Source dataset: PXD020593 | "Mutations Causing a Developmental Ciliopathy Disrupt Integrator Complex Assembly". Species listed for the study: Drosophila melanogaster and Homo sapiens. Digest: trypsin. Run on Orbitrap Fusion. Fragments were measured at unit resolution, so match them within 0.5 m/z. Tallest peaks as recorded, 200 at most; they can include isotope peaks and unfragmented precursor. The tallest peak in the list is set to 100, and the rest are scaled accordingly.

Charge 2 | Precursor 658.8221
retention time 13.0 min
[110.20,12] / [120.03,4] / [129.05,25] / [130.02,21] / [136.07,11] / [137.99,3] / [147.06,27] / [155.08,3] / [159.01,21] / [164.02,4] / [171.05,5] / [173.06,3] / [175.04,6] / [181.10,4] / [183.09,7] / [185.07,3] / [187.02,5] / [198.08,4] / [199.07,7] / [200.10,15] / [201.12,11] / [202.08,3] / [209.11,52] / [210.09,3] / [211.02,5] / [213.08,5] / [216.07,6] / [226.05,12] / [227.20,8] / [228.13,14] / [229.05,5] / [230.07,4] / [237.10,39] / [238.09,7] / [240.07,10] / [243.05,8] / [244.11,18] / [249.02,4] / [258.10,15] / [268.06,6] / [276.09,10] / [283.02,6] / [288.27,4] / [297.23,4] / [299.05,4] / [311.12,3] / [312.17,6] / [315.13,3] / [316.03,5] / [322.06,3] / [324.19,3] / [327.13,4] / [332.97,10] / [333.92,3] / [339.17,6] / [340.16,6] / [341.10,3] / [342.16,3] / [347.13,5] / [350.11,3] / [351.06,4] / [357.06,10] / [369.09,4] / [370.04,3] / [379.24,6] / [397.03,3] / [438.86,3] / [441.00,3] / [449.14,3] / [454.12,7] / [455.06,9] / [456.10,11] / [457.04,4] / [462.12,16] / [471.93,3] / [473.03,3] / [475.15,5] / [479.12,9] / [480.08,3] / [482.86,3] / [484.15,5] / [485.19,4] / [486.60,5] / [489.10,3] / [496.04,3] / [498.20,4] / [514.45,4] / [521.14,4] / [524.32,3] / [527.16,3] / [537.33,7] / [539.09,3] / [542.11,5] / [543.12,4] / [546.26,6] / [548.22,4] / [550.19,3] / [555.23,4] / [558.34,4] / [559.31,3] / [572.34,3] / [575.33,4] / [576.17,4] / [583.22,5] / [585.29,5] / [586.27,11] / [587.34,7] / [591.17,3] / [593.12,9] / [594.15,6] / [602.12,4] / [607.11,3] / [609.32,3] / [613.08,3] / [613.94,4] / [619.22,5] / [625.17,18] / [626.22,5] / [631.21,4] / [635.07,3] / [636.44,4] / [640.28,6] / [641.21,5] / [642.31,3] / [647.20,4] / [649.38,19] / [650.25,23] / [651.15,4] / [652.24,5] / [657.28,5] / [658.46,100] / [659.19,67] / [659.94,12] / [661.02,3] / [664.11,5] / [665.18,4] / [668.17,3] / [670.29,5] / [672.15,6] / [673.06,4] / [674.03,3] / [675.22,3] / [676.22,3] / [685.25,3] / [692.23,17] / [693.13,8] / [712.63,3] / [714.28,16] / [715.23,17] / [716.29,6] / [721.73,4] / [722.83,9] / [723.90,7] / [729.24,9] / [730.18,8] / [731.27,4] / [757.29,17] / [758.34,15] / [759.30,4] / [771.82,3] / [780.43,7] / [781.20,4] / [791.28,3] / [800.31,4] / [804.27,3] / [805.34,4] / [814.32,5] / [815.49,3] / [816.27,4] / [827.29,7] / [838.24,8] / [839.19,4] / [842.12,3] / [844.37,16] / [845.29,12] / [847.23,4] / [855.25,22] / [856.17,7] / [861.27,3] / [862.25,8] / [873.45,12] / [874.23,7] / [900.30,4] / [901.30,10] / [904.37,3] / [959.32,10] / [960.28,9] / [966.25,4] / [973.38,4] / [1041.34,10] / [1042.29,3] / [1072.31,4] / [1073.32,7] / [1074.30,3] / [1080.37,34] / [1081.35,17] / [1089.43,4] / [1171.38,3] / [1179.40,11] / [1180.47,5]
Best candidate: HVNQNVYWEK
Confidence: almost certain, 99%
Formula: C60H85N17O17 | Theoretical neutral mass: 1315.6309 Da | Precursor error: -1.0 ppm | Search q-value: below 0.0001 | Protein match: Integrator complex subunit 10 (IntS10, Q9VZM7) | Taxon: Drosophila melanogaster | Neutral mass: 1315.630 Da | Residues whose order the peaks leave open: none
Peak annotations:
209.11	a2+
237.10	b2+
1080.37	y8+
147.06	y1+
129.05	y1-H2O+
855.25	b7+
159.01	W immonium
649.38	parent-H2O++
625.17	y4+
692.23	b6+
1081.35	y8+ isotope
462.12	y3+
1179.40	y9+
136.07	Y immonium
1041.34	b8+
276.09	y2+
332.97	b3-H2O+
593.12	b5+
479.12	b4+
693.13	b6+ isotope
856.17	b7+ isotope
626.22	y4+ isotope
1180.47	y9+ isotope
576.17	b5-NH3+
351.06	b3+
675.22	b6-NH3+
1042.29	b8+ isotope
480.08	b4+ isotope